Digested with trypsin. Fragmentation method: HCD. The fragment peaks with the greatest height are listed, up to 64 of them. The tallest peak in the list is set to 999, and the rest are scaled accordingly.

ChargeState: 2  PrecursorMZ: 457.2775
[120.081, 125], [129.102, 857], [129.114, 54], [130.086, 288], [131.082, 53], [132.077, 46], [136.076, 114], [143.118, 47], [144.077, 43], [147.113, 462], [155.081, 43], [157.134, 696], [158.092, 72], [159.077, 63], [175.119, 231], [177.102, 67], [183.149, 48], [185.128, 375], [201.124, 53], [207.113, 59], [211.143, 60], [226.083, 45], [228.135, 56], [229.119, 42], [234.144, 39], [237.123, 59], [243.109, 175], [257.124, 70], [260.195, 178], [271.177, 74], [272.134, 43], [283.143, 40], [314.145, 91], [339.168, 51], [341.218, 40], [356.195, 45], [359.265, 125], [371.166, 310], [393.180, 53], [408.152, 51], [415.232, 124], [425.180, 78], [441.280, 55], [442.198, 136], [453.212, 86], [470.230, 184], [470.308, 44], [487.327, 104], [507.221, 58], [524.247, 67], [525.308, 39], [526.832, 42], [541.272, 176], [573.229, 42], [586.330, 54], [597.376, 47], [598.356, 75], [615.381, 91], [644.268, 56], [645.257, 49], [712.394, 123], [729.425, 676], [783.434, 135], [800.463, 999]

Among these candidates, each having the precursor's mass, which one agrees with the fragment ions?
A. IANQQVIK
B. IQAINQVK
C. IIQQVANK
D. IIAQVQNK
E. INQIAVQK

A; IANQQVIK. Tally of matched b and y ions: 8 for A, 2 for B, 2 for C, 2 for D and 4 for E.

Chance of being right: 0.99
Peak annotations:
147.113,y1
260.195,y2
359.265,y3
487.327,y4
615.381,y5
729.425,y6
800.463,y7
185.128,b2
129.102,y1-H2O
130.086,y1-NH3
598.356,y5-NH3
712.394,y6-NH3
783.434,y7-NH3
157.134,a2
271.177,a3
228.135,int(QV)
243.109,int(NQ)
257.124,int(QQ)
314.145,int(ANQ)
341.218,int(QVI)
356.195,int(QQV)
371.166,int(NQQ)